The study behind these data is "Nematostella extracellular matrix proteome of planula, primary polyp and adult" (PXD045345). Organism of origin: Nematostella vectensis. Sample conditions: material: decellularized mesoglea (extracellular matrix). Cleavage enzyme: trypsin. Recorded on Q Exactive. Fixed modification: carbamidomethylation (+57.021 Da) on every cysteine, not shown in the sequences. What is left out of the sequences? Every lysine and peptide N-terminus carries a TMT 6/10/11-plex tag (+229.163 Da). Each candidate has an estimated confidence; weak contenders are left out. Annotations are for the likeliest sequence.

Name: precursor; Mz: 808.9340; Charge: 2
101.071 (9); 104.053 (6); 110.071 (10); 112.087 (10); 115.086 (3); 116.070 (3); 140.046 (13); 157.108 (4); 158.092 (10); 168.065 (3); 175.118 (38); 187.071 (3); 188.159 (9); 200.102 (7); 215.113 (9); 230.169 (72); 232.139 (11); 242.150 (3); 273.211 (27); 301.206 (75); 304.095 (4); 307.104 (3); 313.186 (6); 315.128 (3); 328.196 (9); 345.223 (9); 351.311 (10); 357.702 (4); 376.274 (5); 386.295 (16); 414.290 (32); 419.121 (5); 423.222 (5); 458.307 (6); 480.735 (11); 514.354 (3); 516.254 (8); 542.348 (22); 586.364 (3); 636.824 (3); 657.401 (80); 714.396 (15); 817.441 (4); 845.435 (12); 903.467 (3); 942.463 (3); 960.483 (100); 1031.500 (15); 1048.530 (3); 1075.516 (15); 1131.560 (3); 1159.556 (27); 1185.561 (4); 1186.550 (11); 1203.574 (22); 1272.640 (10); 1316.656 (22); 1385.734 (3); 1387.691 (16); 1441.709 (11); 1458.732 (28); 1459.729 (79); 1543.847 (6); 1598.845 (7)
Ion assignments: 175.118 -> y1; 232.139 -> y2; 345.223 -> y3; 458.307 -> y4; 586.364 -> y5; 657.401 -> y6; 903.467 -> y8; 1075.516 -> y10; 1203.574 -> y11; 1316.656 -> y12; 301.206 -> b1; 414.290 -> b2; 542.348 -> b3; 714.396 -> b5; 845.435 -> b6; 1031.500 -> b8; 1159.556 -> b9; 1272.640 -> b10; 1385.734 -> b11; 157.108 -> y1-H2O; 158.092 -> y1-NH3; 215.113 -> y2-NH3; 328.196 -> y3-NH3; 1185.561 -> y11-H2O; 1186.550 -> y11-NH3; 273.211 -> a1; 386.295 -> a2; 514.354 -> a3; 817.441 -> a6; 1131.560 -> a9; 187.071 -> int DA; 200.102 -> int AQ; 242.150 -> int IQ; 304.095 -> int DGM; 313.186 -> int AQL; 315.128 -> int DAQ; 419.121 -> int DGMD; 101.071 -> Imm-Q; 104.053 -> Imm-M; 112.087 -> Imm-R-NH3; 230.169 -> intact tag
Hits:
1. AIQDGMDAQLLGR | 0.99
Molecular formula: C65[13C]4H118N19[15N]O22S
Intensity explained: 65%
Backbone bonds with an ion: 11 of 12
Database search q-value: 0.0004
Measured neutral mass: 1615.853 Da